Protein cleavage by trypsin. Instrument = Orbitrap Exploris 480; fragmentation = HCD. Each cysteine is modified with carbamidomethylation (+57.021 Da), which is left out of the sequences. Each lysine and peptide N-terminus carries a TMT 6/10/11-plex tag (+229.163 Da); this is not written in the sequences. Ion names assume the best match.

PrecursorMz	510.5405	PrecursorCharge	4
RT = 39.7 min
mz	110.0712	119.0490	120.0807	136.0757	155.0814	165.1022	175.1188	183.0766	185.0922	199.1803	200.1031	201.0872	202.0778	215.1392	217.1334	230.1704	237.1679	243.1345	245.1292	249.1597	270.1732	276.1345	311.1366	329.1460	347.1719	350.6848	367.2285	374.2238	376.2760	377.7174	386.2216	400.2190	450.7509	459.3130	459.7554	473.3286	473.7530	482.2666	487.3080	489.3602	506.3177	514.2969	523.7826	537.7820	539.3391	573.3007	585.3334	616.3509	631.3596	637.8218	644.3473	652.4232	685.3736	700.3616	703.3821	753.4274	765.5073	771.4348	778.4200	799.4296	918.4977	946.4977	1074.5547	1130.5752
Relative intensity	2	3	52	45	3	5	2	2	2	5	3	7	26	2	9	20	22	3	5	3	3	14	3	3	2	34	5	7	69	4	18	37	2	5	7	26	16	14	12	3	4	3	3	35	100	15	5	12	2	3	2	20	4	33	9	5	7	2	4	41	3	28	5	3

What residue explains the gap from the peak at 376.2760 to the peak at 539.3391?
The residue matching the gap of 163.0631 is tyrosine (Y), residue mass 163.0633.

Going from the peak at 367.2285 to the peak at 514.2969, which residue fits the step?
The gap comes to 147.0684. The residue that fits is phenylalanine (F), residue mass 147.0684.

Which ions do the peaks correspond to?
376.2760 = y1, 539.3391 = y2, 270.1732 = y2²⁺, 652.4232 = y3, 765.5073 = y4, 367.2285 = b1, 514.2969 = b2, 585.3334 = b3, 700.3616 = b4, 350.6848 = b4²⁺, 799.4296 = b5, 400.2190 = b5²⁺, 946.4977 = b6, 473.7530 = b6²⁺, 1074.5547 = b7, 537.7820 = b7²⁺, 573.3007 = b8²⁺, 637.8218 = b9²⁺, 771.4348 = a5, 918.4977 = a6, 183.0766 = internal AE-H2O, 200.1031 = internal QA, 201.0872 = internal AE, 215.1392 = internal EL-CO, 243.1345 = internal EL, 276.1345 = internal FQ, 311.1366 = internal QAE-H2O, 329.1460 = internal QAE, 347.1719 = internal FQA, 110.0712 = imm H, 120.0807 = imm F, 136.0757 = imm Y, 230.1704 = tag ion

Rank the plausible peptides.
HFADVFQAELIYK (0.85); HFADVFQAELLYK (0.15)
The I/L forms fit the peaks equally well.

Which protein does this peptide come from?
Octanoyltransferase (lipB, A0A411DLQ5, Chryseobacterium indologenes), residues 230 to 242.

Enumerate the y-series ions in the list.
y1, y2, y3 and y4.

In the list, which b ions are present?
b1, b2, b3, b4, b5, b6, b7, b8 and b9.